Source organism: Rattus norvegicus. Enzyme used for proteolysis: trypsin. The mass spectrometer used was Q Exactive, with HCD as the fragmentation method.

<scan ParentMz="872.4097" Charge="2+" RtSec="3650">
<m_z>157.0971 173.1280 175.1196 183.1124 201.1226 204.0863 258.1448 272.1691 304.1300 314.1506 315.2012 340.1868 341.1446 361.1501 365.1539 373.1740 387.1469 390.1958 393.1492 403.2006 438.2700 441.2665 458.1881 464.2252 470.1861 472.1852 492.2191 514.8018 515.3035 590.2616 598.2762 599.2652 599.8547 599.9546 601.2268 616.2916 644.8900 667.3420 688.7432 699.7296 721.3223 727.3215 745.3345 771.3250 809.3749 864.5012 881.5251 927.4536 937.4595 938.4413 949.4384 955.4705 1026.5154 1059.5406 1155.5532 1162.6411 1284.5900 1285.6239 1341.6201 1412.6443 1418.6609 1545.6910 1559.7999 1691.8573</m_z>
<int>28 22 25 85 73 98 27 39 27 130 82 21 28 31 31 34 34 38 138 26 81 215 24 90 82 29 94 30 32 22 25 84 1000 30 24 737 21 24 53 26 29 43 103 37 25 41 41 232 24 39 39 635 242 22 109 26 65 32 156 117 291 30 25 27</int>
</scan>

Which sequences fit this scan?
VTMAGEEAPLEPENEK
Estimated probability: 99%
Alternatives: nothing close

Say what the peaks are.
616.2916  y5
955.4705  y8
1026.5154  y9
1341.6201  y12
314.1506  b3-18
1412.6443  y13
1155.5532  y10
745.3345  y6
183.1124  b2-18
599.2652  y5-17
470.1861  internal EPEN
201.1226  b2
1284.5900  y11
727.3215  y6-18
938.4413  y8-17
390.1958  y3
771.3250  b8-18
373.1740  y3-17
387.1469  internal AGEE
361.1501  internal TMAG
341.1446  internal PEN
258.1448  y2-18
304.1300  internal TMA
403.2006  b4
598.2762  y5-18
937.4595  y8-18
173.1280  a2
340.1868  internal PLE

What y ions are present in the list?
y3, y5, y6, y8, y9, y10, y11, y12 and y13.